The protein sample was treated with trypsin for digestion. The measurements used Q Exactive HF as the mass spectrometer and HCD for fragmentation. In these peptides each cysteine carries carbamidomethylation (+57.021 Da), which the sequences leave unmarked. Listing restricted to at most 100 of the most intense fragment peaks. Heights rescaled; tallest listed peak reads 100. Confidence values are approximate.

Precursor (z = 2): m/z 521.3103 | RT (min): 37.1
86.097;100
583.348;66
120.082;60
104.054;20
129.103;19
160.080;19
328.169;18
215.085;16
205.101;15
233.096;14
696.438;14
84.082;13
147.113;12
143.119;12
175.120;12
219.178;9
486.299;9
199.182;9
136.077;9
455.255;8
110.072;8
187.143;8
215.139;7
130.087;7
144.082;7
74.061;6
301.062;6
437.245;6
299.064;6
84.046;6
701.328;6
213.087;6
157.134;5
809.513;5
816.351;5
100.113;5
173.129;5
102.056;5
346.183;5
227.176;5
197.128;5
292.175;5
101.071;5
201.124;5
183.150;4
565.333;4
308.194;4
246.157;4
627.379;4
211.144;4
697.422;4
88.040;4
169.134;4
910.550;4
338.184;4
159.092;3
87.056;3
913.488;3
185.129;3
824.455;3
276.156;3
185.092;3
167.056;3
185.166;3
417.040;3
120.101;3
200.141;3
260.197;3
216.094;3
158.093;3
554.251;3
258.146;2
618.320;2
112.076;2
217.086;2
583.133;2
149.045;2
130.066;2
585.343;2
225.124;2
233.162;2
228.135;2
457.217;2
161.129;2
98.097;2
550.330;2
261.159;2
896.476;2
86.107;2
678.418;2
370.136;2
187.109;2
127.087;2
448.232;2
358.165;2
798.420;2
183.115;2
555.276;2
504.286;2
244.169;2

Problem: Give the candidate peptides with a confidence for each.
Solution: MTILPPLEK
Estimated probability: 99%

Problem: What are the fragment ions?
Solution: 86.097 (immonium L/I); 583.348 (y5); 104.054 (immonium M); 129.103 (y1-H2O); 328.169 (b3-H2O); 215.085 (b2-H2O); 205.101 (a2); 233.096 (b2); 696.438 (y6); 84.082 (immonium K-NH3); 147.113 (y1); 486.299 (y4); 199.182 (internal IL-CO); 187.143 (internal TI-CO); 215.139 (internal TI); 130.087 (y1-NH3); 74.061 (immonium T); 84.046 (immonium E-H2O); 809.513 (y7); 102.056 (immonium E); 346.183 (b3); 227.176 (internal IL); 197.128 (internal TI-H2O); 292.175 (y5++); 183.150 (internal LP-CO); 565.333 (y5-H2O); 211.144 (internal LP); 910.550 (y8); 276.156 (y2); 258.146 (y2-H2O); 678.418 (y6-H2O)